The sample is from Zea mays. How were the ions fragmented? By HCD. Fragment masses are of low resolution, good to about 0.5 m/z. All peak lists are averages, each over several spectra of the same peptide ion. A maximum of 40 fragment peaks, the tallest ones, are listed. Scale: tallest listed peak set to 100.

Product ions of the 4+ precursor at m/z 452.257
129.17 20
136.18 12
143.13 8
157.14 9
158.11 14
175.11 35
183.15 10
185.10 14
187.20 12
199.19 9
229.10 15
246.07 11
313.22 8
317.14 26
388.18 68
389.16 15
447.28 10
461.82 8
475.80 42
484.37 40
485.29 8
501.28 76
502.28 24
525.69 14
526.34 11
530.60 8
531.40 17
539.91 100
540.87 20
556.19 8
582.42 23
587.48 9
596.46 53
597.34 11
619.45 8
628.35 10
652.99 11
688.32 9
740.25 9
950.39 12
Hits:
- KPIASVC[Carbamidomethyl]HGQ[Deamidated]LILAAAR 99%
PTMs: carbamidomethylation on C7 and deamidation on Q10
Formula: C79H136N24O22S
Calculated mass: 1804.9982 Da
Intensity explained: 59%
Bonds covered: 9 of 16
Stretches of unproven order: K1-C7
Fragment ions: y1-18 (157.14), y1-17 (158.11), y1 (175.11), y2-17 (229.10), y2 (246.07), y3 (317.14), y4 (388.18), y4 isotope (389.16), b8^2+ (447.28), b9^2+ (475.80), y5 (501.28), y5 isotope (502.28), y10^2+ (525.69), b10-18^2+ (531.40), b10^2+ (539.91), b9 (950.39)